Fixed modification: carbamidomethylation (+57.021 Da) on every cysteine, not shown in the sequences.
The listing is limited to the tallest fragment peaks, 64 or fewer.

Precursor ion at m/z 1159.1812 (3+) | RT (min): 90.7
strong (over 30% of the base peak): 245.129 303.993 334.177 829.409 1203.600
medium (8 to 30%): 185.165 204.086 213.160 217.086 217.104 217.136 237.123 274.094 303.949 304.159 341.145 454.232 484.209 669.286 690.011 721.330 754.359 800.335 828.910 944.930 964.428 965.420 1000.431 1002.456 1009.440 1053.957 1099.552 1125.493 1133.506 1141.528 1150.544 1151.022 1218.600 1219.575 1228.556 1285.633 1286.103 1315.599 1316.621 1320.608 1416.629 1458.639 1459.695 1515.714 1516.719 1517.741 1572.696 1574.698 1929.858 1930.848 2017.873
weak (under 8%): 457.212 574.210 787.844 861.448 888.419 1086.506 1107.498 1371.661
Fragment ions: 237.123 -> y2, 334.177 -> y3, 454.232 -> int NIEP, 457.212 -> int PVEM, 574.210 -> b7, 787.844 -> b16^2+, 944.930 -> b19^2+, 1000.431 -> b20-H2O^2+, 1002.456 -> y10, 1009.440 -> b20^2+, 1107.498 -> b22^2+, 1125.493 -> y33^3+, 1133.506 -> y11, 1228.556 -> b24-H2O^2+, 1458.639 -> y14, 1574.698 -> b16, 2017.873 -> b20
Rank 1: TGGEGGDGPDVREEFASNIEPVEMPEAGEGQPFA
Certainty: 90%
PTMs: none
Monoisotopic mass: 3474.5158 Da
Mass error: +1.7 ppm
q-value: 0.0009
Source protein: GAGE domain-containing protein (A0AAA9SJU1)
Precursor neutral mass: 3474.522 Da
Residues whose order the peaks leave open: G2-D7, G8-A16, S17-I19, P21-V22, P25-Q31, F33-A34

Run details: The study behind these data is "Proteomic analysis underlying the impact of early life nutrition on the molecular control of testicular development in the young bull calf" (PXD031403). The sample under study is from Bos taurus. Recorded for this sample: material: testes parenchyma. Digest: trypsin. Mass spectrometer Q Exactive, fragmentation HCD.